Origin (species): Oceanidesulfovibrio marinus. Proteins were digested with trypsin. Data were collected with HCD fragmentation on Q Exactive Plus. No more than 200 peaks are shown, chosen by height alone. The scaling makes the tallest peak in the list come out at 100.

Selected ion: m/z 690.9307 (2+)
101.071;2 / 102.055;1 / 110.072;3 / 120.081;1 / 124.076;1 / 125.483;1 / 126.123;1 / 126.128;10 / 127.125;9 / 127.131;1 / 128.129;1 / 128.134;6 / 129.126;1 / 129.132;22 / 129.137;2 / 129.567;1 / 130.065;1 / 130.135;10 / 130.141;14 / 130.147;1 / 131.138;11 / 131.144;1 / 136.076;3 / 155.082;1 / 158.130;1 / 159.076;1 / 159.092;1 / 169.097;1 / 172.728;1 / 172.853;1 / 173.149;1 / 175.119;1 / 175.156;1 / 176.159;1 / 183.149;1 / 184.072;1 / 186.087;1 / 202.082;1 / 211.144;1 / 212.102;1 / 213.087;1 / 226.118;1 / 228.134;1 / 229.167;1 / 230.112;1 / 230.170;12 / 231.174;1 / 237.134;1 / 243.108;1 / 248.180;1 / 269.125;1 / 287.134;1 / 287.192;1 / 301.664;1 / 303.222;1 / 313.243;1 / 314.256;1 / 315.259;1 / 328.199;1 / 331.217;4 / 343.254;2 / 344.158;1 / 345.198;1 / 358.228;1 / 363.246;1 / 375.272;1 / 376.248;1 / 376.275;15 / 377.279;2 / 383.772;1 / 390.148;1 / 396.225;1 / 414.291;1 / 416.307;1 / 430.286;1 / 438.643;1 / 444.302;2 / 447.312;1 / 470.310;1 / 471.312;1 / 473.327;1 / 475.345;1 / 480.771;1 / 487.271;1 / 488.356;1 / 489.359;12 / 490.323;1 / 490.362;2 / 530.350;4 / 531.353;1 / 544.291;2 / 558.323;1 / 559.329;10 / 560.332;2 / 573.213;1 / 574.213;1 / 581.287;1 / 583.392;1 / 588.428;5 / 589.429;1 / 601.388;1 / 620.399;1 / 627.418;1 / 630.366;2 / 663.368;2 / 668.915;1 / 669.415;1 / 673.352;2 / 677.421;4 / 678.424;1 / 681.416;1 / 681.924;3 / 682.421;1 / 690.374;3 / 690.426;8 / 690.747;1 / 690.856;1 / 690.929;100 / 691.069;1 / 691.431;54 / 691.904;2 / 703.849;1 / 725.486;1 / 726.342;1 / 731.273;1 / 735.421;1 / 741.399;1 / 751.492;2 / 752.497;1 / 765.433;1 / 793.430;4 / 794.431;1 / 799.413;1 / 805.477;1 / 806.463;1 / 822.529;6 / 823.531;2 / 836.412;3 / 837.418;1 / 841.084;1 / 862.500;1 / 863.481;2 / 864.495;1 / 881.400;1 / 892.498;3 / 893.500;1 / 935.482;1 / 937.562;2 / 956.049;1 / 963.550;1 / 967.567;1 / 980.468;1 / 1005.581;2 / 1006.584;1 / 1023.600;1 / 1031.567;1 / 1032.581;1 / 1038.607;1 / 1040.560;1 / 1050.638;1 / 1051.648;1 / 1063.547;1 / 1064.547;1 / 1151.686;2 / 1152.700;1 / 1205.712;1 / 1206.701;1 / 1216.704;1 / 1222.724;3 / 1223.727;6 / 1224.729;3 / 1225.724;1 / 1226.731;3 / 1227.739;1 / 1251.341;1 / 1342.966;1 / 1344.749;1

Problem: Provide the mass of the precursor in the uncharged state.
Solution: 1379.847 Da, which is the difference m/z − 1.00728 multiplied by 2.

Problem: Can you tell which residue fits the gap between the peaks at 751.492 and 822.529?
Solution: For a gap of 71.037, the match is alanine (A), with residue mass 71.037.

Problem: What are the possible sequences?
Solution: (+229.16)-TLDAYVLK(+229.16)
P(correct): 99%

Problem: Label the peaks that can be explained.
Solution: reporter ion at 126.12 | reporter ion at 126.13 | reporter ion at 127.13 | reporter ion at 127.13 | reporter ion at 128.13 | reporter ion at 128.13 | reporter ion at 129.13 | reporter ion at 129.13 | reporter ion at 129.14 | reporter ion at 130.14 | reporter ion at 130.14 | reporter ion at 130.15 | reporter ion at 131.14 | reporter ion at 131.14 | Imm-Y at 136.08 | tag ion at 230.17 | tag ion 13C at 231.17 | a1 at 303.22 | b1 at 331.22 | y4++ at 376.25 | y1 at 376.28 | y1 13C at 377.28 | a2 at 416.31 | b2 at 444.30 | y2 at 489.36 | y2 13C at 490.36 | b3 at 559.33 | b3 13C at 560.33 | y3 at 588.43 | y3 13C at 589.43 | b4 at 630.37 | precursor-H2O++ at 681.92 | precursor-H2O++ 13C at 682.42 | precursor++ at 690.93 | precursor++ 13C at 691.43 | y4 at 751.49 | y4 13C at 752.50 | a5 at 765.43 | b5 at 793.43 | b5 13C at 794.43 | y5 at 822.53 | y5 13C at 823.53 | b6 at 892.50 | b6 13C at 893.50 | y6 at 937.56 | b7 at 1005.58 | b7 13C at 1006.58 | y7 at 1050.64 | y7 13C at 1051.65

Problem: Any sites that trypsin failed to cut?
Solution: The peptide contains none.

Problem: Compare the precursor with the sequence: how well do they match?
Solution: From the calculated m/z, 690.9288, an error of +2.8 ppm follows.